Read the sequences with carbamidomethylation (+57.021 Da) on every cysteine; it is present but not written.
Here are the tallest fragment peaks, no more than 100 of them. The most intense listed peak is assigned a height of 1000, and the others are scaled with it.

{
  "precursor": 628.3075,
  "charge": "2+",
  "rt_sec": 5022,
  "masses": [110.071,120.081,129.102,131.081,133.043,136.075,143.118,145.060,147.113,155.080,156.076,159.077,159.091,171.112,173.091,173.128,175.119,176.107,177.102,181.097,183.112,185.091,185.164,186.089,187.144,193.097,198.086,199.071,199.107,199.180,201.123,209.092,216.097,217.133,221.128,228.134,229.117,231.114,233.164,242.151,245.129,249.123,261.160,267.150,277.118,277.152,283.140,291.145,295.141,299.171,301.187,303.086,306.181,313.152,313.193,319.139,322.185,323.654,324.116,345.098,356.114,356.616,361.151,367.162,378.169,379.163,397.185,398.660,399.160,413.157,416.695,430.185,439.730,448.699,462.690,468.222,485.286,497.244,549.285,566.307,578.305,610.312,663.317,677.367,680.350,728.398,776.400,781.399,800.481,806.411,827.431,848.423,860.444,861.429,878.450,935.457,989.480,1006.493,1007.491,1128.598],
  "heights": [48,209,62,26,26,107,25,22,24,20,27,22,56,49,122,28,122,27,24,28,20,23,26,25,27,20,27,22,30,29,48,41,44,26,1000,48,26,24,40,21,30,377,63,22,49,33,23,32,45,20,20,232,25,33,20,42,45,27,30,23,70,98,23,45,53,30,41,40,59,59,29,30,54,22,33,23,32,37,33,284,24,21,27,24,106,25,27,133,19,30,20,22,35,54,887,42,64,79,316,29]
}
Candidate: TFEPTNPFFR (confident)
Modified residues: none; Molecular formula: C60H82N14O16; Precursor mass error: -2.3 ppm; Intensity explained: 61%; Observed mass: 1254.600 Da; Order not fixed by the main ion series: T1-F2, P7-F8
Ion assignments: 120.081 -> immonium F; 171.112 -> int. PT-28; 175.119 -> y1; 181.097 -> int. PT-18; 198.086 -> int. TN-18; 199.107 -> int. PT; 216.097 -> int. TN; 217.133 -> int. PF-28; 221.128 -> a2; 231.114 -> b2-18; 245.129 -> int. PF; 249.123 -> b2; 267.150 -> int. FF-28; 277.118 -> int. FE; 295.141 -> int. FF; 313.152 -> int. PTN; 322.185 -> y2; 378.169 -> b3; 439.730 -> y7^2; 549.285 -> y4-17; 566.307 -> y4; 663.317 -> y5-17; 680.350 -> y5; 781.399 -> y6; 860.444 -> y7-18; 861.429 -> y7-17; 878.450 -> y7; 989.480 -> y8-18; 1007.491 -> y8

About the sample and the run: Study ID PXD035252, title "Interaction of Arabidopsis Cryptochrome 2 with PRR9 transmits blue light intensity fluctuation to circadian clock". organism=Arabidopsis thaliana. Sample conditions: genotype: PRR9:PRR9-GFP transgenic; material: seedlings; treatment: blue light 40 µmol m-2 s-1; time: 5 h blue light from ZT0 (ZT5); medium: MS medium with 3% sucrose; extract: GFP-Trap immunoprecipitation of PRR9-GFP, on-bead trypsin digest. Peptides were produced with trypsin as the protease. Instrument and fragmentation method: Orbitrap Fusion Lumos, HCD.